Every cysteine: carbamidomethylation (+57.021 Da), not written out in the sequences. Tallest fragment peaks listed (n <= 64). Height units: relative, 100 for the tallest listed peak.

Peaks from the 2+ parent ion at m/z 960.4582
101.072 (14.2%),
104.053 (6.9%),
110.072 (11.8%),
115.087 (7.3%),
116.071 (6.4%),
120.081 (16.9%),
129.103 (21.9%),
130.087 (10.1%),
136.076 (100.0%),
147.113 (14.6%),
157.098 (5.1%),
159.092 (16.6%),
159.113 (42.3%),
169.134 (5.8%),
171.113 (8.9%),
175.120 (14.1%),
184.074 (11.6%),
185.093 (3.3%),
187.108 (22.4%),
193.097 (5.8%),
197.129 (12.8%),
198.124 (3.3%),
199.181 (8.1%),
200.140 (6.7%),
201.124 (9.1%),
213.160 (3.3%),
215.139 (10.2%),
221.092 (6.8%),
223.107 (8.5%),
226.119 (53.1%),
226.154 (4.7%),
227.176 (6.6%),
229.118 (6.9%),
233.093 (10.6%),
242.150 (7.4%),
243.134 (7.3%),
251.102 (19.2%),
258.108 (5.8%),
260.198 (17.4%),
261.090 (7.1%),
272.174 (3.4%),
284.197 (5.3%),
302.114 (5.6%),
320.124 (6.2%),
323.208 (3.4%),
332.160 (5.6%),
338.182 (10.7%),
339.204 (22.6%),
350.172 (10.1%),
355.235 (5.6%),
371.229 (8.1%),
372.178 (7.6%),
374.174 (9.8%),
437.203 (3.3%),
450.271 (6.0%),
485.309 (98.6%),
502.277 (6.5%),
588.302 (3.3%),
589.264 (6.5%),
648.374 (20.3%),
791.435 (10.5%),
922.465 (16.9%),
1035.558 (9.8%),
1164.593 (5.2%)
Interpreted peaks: 147.113 is y1 +K, 260.198 is y2 +I, 485.309 is y4 +PQ, 648.374 is y5 +Y, 791.435 is y6 +E[Methyl], 922.465 is y7 +M, 1035.558 is y8 +L, 1164.593 is y9 +E, 187.108 is b2 +SV, 350.172 is b3 +Y, 437.203 is b4 +S, 129.103 is y1-H2O, 130.087 is y1-NH3, 371.229 is y3-NH3, 332.160 is b3-H2O, 159.113 is a2, 198.124 is int PQ-CO, 215.139 is int EL-CO, 223.107 is int YS-CO, 226.119 is int PQ, 233.093 is int YS-H2O, 242.150 is int QI, 243.134 is int EL, 251.102 is int YS, 261.090 is int ME, 339.204 is int PQI, 374.174 is int MEL, 101.072 is immonium Q, 104.053 is immonium M, 136.076 is immonium Y
Interpretation: SVYSSTMELME[Methyl]YPQIK
Certainty: 90%
Competing matches: none
Modifications: methylation on E11
Formula: C85H134N18O28S2
Calculated monoisotopic mass: 1918.9056 Da
Explained intensity: 70%
Cleavages seen: 11 of 15
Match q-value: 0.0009
Protein's organism: Neurospora crassa
Residues the ladder does not order: S1-V2, S5-M7, P13-Q14

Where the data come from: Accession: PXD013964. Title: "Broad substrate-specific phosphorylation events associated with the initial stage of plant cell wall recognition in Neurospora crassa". Origin (species): Neurospora crassa. Recorded for this sample: strain: FGSC 2489; genotype: wild type; medium: Vogel's salts, pre-grown on 2% sucrose; treatment: D-galacturonic acid + L-rhamnose; dose: 1 mM each; time: 2 minute. Proteins were digested with trypsin. The spectra were recorded on Q Exactive.